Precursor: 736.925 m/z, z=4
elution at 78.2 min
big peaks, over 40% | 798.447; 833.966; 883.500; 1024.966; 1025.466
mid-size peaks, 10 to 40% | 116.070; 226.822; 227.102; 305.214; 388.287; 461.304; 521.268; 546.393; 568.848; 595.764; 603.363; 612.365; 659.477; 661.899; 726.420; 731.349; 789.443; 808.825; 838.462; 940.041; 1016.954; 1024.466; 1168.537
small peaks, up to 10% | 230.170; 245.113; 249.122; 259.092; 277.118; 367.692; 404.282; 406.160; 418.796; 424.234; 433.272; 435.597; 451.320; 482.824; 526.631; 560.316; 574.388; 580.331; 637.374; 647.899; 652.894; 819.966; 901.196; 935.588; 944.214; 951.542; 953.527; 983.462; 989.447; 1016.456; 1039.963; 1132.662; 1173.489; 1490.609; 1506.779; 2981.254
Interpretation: (+304.21)-VK(+304.21)QGDSVESGAVLIK(+304.21)FEEP
Chance of being right: 99%
Modified residues: a TMTpro tag on the N-terminus, a TMTpro tag on K2 and a TMTpro tag on K15
Theoretical neutral mass: 2943.6739 Da
Explained intensity: 49%
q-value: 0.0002
Precursor neutral mass: 2943.671 Da
Annotation: 116.070 y1; 227.102 y2-H2O; 245.113 y2; 249.122 internal FE-CO; 259.092 internal EE; 277.118 internal FE; 305.214 cleaved tag; 404.282 b1; 406.160 internal FEE; 418.796 b2²⁺; 482.824 b3²⁺; 546.393 internal IK(+304.21); 568.848 b5²⁺; 603.363 b6-H2O²⁺; 612.365 b6²⁺; 652.894 b7-H2O²⁺; 659.477 internal LIK(+304.21); 661.899 b7²⁺; 726.420 b8²⁺; 789.443 b10-H2O²⁺; 798.447 b10²⁺; 808.825 b15³⁺; 833.966 b11²⁺; 838.462 internal K(+304.21)FEE; 883.500 b12²⁺; 940.041 b13²⁺; 953.527 y5

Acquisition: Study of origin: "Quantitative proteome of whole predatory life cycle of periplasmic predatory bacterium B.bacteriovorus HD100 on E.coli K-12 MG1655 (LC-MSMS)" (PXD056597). The origin of the sample is Bdellovibrio bacteriovorus HD100. Recorded for this sample: strain: HD100 and K-12 MG1655; material: cell pellet; genotype: wild type; medium: Ca/HEPES buffer. Proteins were subjected to digestion with trypsin. Data acquired on Orbitrap Fusion Lumos.